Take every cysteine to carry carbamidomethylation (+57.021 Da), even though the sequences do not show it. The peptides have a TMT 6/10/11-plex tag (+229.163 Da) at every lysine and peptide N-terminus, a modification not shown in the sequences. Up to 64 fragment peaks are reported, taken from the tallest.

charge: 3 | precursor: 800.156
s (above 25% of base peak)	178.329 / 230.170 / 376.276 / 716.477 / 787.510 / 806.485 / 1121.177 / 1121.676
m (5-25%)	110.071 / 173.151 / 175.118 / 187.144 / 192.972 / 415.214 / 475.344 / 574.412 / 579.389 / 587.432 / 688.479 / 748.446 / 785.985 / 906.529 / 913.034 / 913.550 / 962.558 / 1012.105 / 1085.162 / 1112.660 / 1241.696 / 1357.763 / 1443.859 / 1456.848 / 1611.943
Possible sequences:
  KEAPPMEKPEVVK (confident)
Mods: only the fixed ones | Formula: C98[13C]16H192N20[15N]4O28S | Share of listed intensity explained: 55% | Backbone bonds with an ion: 8 of 12 | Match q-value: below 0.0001 | Taxon: Homo sapiens | Observed mass: 2397.446 Da
Marked peaks:
* 376.276 = y1
* 475.344 = y2
* 574.412 = y3
* 579.389 = y6^2
* 1611.943 = y10
* 806.485 = y10^2
* 906.529 = y12^2
* 587.432 = b1
* 716.477 = b2
* 787.510 = b3
* 1112.660 = b6
* 1241.696 = b7
* 913.034 = b10^2
* 962.558 = b11^2
* 1012.105 = b12^2
* 688.479 = a2
* 230.170 = intact tag

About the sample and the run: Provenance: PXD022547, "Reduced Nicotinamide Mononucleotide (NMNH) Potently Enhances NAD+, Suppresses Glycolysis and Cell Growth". Sample organism: Homo sapiens. The enzyme used for digestion was trypsin. Precursors were fragmented using HCD; instrument: Orbitrap Fusion Lumos.